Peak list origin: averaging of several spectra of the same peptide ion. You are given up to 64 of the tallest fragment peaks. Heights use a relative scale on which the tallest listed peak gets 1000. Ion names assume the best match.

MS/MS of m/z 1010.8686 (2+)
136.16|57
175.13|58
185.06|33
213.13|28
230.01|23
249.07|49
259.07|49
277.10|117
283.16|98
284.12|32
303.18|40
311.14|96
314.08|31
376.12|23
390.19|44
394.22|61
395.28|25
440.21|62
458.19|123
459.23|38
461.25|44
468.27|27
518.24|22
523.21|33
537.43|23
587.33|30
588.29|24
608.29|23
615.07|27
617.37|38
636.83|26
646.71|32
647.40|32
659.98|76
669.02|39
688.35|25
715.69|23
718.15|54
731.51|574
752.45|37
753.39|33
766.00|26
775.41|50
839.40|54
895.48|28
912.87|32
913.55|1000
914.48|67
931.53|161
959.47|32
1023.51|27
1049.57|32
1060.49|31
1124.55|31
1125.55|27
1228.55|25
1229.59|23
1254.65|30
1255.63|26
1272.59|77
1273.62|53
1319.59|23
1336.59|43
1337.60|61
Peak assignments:
y1	175.13
y3	303.18
y4	390.19
y5	461.25
y6	608.29
y8	752.45
y9	839.40
y13	1337.60
b2	311.14
b3	458.19
b4	587.33
y11-98	1023.51
y12-98	1124.55
y14-98	1336.59
b3-18	440.21
b11-98	1228.55
a2	283.16
imm. Y	136.16
b3 M+1	459.23
y12-98 M+1	1125.55
b11-98 M+1	1229.59
Peptide: FYM(ox)EPDTS(ph)DSGSM(ox)ASGAR
Est. probability: 65%
Competing matches: FYM(ox)EPDT(ph)SDSGSM(ox)ASGAR - 25%; FYM(ox)EPDTSDS(ph)GSM(ox)ASGAR - 5%
The peaks do not settle the modification site.

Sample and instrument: Sample from Zea mays. Spectra were acquired by HCD fragmentation. Fragment tolerance: 0.5 m/z.